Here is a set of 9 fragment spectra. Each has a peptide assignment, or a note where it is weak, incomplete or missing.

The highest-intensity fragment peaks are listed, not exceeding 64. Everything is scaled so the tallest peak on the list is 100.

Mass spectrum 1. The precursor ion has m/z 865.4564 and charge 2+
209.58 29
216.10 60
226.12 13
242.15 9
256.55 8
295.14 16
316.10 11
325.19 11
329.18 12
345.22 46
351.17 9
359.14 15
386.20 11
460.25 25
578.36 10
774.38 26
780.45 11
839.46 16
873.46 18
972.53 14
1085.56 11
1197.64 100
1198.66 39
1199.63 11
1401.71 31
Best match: SQLGFPQVVWQN[+0.9840]AVR [very high, 99%]
Mods: deamidation on N12 | Neutral mass: 1728.898 Da
Fragment annotation: 345.22 (y3) | 460.25 (y4) | 774.38 (y6) | 873.46 (y7) | 972.53 (y8) | 1197.64 (y10) | 1401.71 (y12) | 216.10 (b2) | 329.18 (b3) | 386.20 (b4) | 226.12 (PQ internal) | 242.15 (QL internal) | 325.19 (PQV internal)

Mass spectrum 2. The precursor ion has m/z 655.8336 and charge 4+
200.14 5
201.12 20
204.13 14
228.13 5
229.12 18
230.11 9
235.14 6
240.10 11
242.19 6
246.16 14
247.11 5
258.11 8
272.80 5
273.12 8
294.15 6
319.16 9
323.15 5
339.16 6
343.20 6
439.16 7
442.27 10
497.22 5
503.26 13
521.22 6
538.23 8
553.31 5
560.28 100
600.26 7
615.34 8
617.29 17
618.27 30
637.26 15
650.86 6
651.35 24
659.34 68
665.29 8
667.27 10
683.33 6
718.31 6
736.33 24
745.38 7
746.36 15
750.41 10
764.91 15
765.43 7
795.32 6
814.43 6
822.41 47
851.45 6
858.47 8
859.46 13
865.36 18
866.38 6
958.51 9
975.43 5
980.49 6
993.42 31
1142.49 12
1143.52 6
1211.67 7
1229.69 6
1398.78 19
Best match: TPHGDEVEQVEVAGTLVLKPSDN[+0.9840]GK [very high, 99%]
Mods: deamidation on N23 | Neutral mass: 2619.305 Da
Fragment annotation: 204.13 (y2) | 319.16 (y3) | 521.22 (y5) | 618.27 (y6) | 746.36 (y7) | 859.46 (y8) | 958.51 (y9) | 1229.69 (y12) | 615.34 (y12^2+) | 650.86 (y13^2+) | 764.91 (y15^2+) | 637.26 (b6) | 736.33 (b7) | 865.36 (b8) | 993.42 (b9) | 497.22 (b9^2+) | 600.26 (y6-18) | 1211.67 (y12-18) | 718.31 (b7-18) | 975.43 (b9-18) | 538.23 (b10-17^2+) | 228.13 (VAG internal) | 230.11 (AGT internal) | 343.20 (AGTL internal)

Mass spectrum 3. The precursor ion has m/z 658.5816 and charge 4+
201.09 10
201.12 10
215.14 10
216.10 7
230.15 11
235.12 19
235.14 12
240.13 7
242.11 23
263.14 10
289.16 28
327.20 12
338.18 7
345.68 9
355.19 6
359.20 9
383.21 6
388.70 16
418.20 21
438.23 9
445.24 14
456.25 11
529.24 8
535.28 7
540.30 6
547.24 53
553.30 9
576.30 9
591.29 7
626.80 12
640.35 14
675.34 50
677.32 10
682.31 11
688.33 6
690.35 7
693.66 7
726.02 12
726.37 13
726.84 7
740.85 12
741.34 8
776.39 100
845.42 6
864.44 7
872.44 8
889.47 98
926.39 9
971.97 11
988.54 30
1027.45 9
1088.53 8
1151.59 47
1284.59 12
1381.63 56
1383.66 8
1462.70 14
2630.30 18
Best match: PGSITPHTNFEAEVYVLTKEEGGR [very high, 99%]
Mods: none | Neutral mass: 2630.297 Da
Fragment annotation: 289.16 (y3) | 418.20 (y4) | 547.24 (y5) | 675.34 (y6) | 338.18 (y6^2+) | 776.39 (y7) | 388.70 (y7^2+) | 889.47 (y8) | 445.24 (y8^2+) | 988.54 (y9) | 1151.59 (y10) | 576.30 (y10^2+) | 693.66 (y18^3+) | 1088.53 (y19^2+) | 726.02 (y19^3+) | 845.42 (y23^3+) | 242.11 (b3) | 355.19 (b4) | 456.25 (b5) | 553.30 (b6) | 690.35 (b7) | 345.68 (b7^2+) | 591.29 (b11^2+) | 626.80 (b12^2+) | 1381.63 (b13) | 740.85 (b14^2+) | 529.24 (y5-18) | 872.44 (y8-17) | 438.23 (b5-18) | 535.28 (b6-18) | 682.31 (b13-18^2+) | 1462.70 (b14-18) | 327.20 (a4) | 201.09 (EA internal) | 201.12 (SI internal) | 215.14 (IT internal) | 216.10 (TN internal) | 230.15 (TK internal) | 235.12 (PH internal) | 235.14 (VY-28 internal) | 263.14 (VY internal)

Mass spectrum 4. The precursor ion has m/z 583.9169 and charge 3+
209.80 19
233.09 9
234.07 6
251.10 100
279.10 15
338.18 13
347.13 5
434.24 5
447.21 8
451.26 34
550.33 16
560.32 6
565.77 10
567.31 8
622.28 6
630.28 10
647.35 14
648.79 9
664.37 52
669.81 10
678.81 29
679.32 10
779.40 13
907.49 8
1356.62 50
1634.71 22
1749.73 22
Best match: DYDPEANKDNVLYR plus a calcium ion in place of two protons (+37.947 Da), site not determined [high, 90%]
Neutral mass: 1748.729 Da
Fragment annotation: 338.18 (y2) | 451.26 (y3) | 550.33 (y4) | 664.37 (y5) | 779.40 (y6) | 907.49 (y7) | 630.28 (y10^2+) | 1356.62 (y11) | 678.81 (y11^2+) | 1634.71 (y13) | 279.10 (b2) | 434.24 (y3-17) | 647.35 (y5-17) | 669.81 (y11-18^2+) | 251.10 (a2) | 1749.73 (parent)

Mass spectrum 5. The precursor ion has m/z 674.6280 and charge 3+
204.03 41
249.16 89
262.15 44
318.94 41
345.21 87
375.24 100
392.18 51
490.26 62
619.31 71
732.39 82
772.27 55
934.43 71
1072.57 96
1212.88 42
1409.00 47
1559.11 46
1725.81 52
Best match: ADAHDFDSQTSDLEDISR [high, 90%]
Mods: none | Neutral mass: 2020.862 Da
Fragment annotation: 262.15 (y2) | 375.24 (y3) | 490.26 (y4) | 619.31 (y5) | 732.39 (y6) | 934.43 (y8)

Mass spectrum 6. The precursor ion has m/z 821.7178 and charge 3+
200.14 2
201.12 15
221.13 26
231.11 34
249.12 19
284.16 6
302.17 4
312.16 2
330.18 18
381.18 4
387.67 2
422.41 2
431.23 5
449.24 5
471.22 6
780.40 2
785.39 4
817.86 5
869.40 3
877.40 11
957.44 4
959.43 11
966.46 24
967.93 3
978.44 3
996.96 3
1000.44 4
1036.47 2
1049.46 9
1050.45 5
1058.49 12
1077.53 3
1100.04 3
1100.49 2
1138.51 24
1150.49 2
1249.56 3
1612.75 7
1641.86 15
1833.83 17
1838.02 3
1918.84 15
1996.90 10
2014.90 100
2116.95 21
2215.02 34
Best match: FTVTPPADVFIDGDQRLNTGDY plus a sodium ion in place of a proton (+21.982 Da), site not determined [low, 40%]
Neutral mass: 2462.132 Da
Fragment annotation: 966.46 (y8) | 1138.51 (y10) | 1612.75 (y14) | 959.43 (y17^2+) | 2014.90 (y18) | 2215.02 (y20) | 249.12 (b2) | 449.24 (b4) | 1996.90 (y18-18) | 1049.46 (y19-18^2+) | 231.11 (b2-18) | 330.18 (b3-18) | 431.23 (b4-18) | 221.13 (a2) | 201.12 (TV internal) | 284.16 (TVT-18 internal) | 302.17 (TVT internal)

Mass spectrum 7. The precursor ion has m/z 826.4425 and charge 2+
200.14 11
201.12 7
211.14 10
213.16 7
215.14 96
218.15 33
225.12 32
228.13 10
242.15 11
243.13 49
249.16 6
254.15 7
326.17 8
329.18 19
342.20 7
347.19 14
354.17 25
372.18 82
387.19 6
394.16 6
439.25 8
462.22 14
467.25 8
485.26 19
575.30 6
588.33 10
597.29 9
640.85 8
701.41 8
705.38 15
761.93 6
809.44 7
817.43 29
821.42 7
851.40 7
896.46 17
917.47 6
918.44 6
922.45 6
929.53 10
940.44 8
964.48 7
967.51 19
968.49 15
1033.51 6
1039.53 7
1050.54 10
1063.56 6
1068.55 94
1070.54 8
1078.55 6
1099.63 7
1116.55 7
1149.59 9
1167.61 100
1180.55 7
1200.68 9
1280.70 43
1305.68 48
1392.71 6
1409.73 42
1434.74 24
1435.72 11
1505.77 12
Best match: EIEIVTASVLLDEAK plus a sodium ion in place of a proton (+21.982 Da), site not determined [high, 90%]
Neutral mass: 1650.870 Da
Fragment annotation: 218.15 (y2) | 347.19 (y3) | 597.29 (y5) | 809.44 (y7) | 896.46 (y8) | 967.51 (y9) | 1068.55 (y10) | 1167.61 (y11) | 1280.70 (y12) | 640.85 (y12^2+) | 1409.73 (y13) | 705.38 (y13^2+) | 761.93 (y14^2+) | 243.13 (b2) | 372.18 (b3) | 485.26 (b4) | 1305.68 (b12) | 1434.74 (b13) | 1505.77 (b14) | 200.14 (y2-18) | 201.12 (y2-17) | 329.18 (y3-18) | 1050.54 (y10-18) | 1149.59 (y11-18) | 575.30 (y11-18^2+) | 1392.71 (y13-17) | 225.12 (b2-18) | 354.17 (b3-18) | 467.25 (b4-18) | 215.14 (a2) | 817.43 (parent-18^2+) | 213.16 (IV internal) | 342.20 (EIV internal)

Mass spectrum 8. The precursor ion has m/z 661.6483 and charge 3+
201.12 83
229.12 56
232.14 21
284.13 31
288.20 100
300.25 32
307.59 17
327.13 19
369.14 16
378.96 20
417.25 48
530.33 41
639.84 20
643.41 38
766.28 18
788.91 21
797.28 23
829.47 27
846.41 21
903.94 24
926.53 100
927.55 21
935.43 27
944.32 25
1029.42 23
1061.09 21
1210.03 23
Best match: IDDGGDTTM[+15.9949]LPGELIELR + a sodium ion in place of a proton (+21.982 Da) (site open) [high, 90%]
Neutral mass: 1981.923 Da
Fragment annotation: 288.20 (y2) | 417.25 (y3) | 530.33 (y4) | 643.41 (y5) | 829.47 (y7) | 926.53 (y8) | 935.43 (y17^2+) | 229.12 (b2) | 797.28 (b8) | 944.32 (b9) | 201.12 (a2)

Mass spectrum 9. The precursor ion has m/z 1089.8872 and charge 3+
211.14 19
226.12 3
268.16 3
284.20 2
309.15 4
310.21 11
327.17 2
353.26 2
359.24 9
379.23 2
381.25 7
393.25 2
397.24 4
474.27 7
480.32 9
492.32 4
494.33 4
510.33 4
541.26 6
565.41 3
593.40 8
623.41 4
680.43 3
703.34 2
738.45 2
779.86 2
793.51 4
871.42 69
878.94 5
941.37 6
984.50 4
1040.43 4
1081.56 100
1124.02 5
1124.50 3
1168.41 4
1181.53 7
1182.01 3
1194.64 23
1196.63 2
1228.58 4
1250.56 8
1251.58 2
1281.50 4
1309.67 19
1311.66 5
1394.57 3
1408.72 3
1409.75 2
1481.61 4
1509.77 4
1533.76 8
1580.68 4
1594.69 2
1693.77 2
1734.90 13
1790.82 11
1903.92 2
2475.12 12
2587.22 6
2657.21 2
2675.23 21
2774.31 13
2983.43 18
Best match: LGIPIVSLLDTNC[+57.0215]DPQTVDLPIPANDDAIR, carrying a sodium ion in place of a proton (+21.982 Da) at an undetermined site [high, 90%]
Neutral mass: 3266.640 Da
Fragment annotation: 359.24 (y3) | 474.27 (y4) | 703.34 (y6) | 871.42 (y8) | 984.50 (y9) | 1081.56 (y10) | 1194.64 (y11) | 1309.67 (y12) | 1509.77 (y14) | 1734.90 (y16) | 1124.02 (y20^2+) | 1181.53 (y21^2+) | 2475.12 (y22) | 2675.23 (y24) | 2774.31 (y25) | 284.20 (b3) | 381.25 (b4) | 494.33 (b5) | 593.40 (b6) | 680.43 (b7) | 793.51 (b8) | 1533.76 (b14) | 211.14 (IP internal) | 226.12 (PQ internal) | 268.16 (GIP internal) | 309.15 (PQT-18 internal) | 310.21 (PIV internal) | 327.17 (PQT internal) | 379.23 (PIPA internal) | 397.24 (PIVS internal) | 510.33 (PIVSL internal) | 623.41 (PIVSLL internal)

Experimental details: The study's record names Synechococcus sp. and Picosynechococcus sp. PCC 7002. Protease: trypsin. Acquisition was done on Q Exactive HF-X. The software merged each recognised isotope cluster into one peak at charge 1.